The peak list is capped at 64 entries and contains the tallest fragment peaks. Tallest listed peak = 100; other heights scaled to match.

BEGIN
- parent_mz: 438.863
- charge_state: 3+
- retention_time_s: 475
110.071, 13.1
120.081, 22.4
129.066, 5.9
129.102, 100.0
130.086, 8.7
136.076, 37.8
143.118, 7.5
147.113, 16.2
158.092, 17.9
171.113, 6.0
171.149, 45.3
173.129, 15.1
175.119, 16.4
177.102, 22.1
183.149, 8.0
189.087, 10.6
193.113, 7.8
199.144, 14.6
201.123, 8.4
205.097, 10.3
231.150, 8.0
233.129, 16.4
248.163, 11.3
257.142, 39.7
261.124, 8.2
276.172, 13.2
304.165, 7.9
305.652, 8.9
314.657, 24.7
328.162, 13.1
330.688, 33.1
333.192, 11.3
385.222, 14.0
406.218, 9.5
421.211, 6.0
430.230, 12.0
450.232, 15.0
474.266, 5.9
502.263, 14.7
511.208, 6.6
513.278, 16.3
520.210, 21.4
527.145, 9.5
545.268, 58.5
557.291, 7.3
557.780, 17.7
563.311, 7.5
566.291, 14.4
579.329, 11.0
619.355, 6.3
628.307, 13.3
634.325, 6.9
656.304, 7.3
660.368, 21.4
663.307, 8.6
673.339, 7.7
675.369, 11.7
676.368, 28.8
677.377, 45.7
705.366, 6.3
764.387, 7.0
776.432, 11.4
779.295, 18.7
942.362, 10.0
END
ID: KFPYC[Trioxidation]DGAHTK (probable, 90%)
Modified residues: trioxidation on C5
Elemental formula: C57H83N15O19S
Theoretical neutral mass: 1313.5710 Da
Explained intensity: 39%
Stretches of unproven order: K1-F2, G7-A8
Explained peaks: 110.071 (Imm-H) | 120.081 (Imm-F) | 129.102 (y1-H2O) | 130.086 (y1-NH3) | 136.076 (Imm-Y) | 147.113 (y1) | 193.113 (y3²⁺) | 248.163 (y2) | 257.142 (y5²⁺) | 276.172 (b2) | 305.652 (y6-H2O²⁺) | 314.657 (y6²⁺) | 385.222 (y3) | 511.208 (y9-H2O²⁺) | 513.278 (y5) | 520.210 (y9²⁺) | 527.145 (int. PYC[Trioxidation]D) | 628.307 (y6) | 779.295 (y7) | 942.362 (y8)

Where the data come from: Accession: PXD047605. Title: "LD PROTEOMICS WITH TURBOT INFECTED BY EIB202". The biological material was derived from Scophthalmus maximus. Experimental condition: material: liver lipid droplets; time: 48 hours post-injection; treatment: PBS injection (control). Peptides were produced with trypsin as the protease. Instrument and fragmentation method: Q Exactive HF, HCD.